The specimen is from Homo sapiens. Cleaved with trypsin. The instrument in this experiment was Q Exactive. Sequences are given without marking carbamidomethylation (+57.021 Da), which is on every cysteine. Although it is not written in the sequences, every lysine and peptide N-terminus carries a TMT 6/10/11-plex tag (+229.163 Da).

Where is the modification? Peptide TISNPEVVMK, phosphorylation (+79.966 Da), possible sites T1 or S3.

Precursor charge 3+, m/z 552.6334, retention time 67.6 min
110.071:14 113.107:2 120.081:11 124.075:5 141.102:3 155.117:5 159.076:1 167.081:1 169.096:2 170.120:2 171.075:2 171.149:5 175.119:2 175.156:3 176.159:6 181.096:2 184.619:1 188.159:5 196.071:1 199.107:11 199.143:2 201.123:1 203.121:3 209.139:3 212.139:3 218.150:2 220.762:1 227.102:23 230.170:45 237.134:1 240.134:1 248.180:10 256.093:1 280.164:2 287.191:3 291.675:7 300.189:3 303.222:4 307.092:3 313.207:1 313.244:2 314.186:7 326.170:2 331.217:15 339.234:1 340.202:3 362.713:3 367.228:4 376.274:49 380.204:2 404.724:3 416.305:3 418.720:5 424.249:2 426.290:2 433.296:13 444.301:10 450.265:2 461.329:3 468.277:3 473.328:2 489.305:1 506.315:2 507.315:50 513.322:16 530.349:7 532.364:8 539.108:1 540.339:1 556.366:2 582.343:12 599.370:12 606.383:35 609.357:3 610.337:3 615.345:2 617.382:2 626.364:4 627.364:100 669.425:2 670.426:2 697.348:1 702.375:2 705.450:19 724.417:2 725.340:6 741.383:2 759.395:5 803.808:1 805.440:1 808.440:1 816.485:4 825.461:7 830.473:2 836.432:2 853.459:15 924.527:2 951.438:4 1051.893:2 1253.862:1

TIS(ph)NPEVVMK, modified at S3. The evidence from b1 at 331.217 and b2 at 444.301 fits S3 and not T1.

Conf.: 0.99
Interpreted peaks: 171.149 VV-CO internal; 199.107 PE-CO internal; 199.143 VV internal; 227.102 PE internal; 230.170 whole tag; 303.222 a1; 326.170 PEV internal; 331.217 b1; 376.274 y1; 416.305 a2; 426.290 b2-H2O; 444.301 b2; 489.305 y2-H2O; 507.315 y2; 513.322 b3-H3PO4; 606.383 y3; 627.364 b4-H3PO4; 697.348 a4; 705.450 y4; 724.417 b5-H3PO4; 725.340 b4; 816.485 y5-H2O; 853.459 b6-H3PO4; 951.438 b6